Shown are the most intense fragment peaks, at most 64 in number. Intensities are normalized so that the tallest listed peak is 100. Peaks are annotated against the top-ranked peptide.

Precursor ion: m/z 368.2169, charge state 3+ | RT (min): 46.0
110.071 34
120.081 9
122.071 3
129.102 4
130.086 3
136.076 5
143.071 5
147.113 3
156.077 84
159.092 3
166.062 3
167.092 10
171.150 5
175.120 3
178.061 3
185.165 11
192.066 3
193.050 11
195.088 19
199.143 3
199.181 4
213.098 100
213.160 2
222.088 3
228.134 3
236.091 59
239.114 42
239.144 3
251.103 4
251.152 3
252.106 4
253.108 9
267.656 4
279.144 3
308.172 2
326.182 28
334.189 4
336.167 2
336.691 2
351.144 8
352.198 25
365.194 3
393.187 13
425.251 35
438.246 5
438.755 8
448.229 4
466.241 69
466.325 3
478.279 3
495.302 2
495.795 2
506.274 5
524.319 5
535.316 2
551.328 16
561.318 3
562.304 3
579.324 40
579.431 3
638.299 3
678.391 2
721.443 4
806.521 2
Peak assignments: 156.077: y1+, 213.098: y2+, 326.182: y3+, 425.251: y4+, 524.319: y5+, 251.152: y7+++, 239.114: b2+, 352.198: b3+, 466.241: b4+, 579.324: b5+, 678.391: b6+, 195.088: y2-H2O+, 308.172: y3-H2O+, 334.189: b3-H2O+, 448.229: b4-H2O+, 561.318: b5-H2O+, 562.304: b5-NH3+, 438.246: a4+, 551.328: a5+, 171.150: int. VV-CO, 185.165: int. IV-CO, 199.143: int. VV, 213.160: int. IV, 228.134: int. IN, 365.194: int. HIN, 478.279: int. HINI, 110.071: imm H
What it could be: {"THINIVVIGH": "99%"}
Calculated monoisotopic mass: 1101.6295 Da
Explained intensity: 72%
Bond coverage: 8 of 9
Measured neutral mass: 1101.629 Da
Order not shown by the fragments: T1-H2

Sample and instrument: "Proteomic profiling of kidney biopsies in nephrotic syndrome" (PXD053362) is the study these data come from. Species: Homo sapiens. Kidney biopsies from children and adults with idiopathic nephrotic syndrome, classified as minimal change disease or focal segmental glomerulosclerosis across three age groups, were laser-microdissected into glomeruli and tubulointerstitium and analysed by label-free proteomics. The aim was to find proteomic patterns related to histological pattern and age. Conditions of this sample: material: laser-microdissected kidney biopsy tissue (FFPE); clinical group: idiopathic nephrotic syndrome. Digestion enzyme: trypsin. Instrument and fragmentation method: Orbitrap Exploris 480, HCD.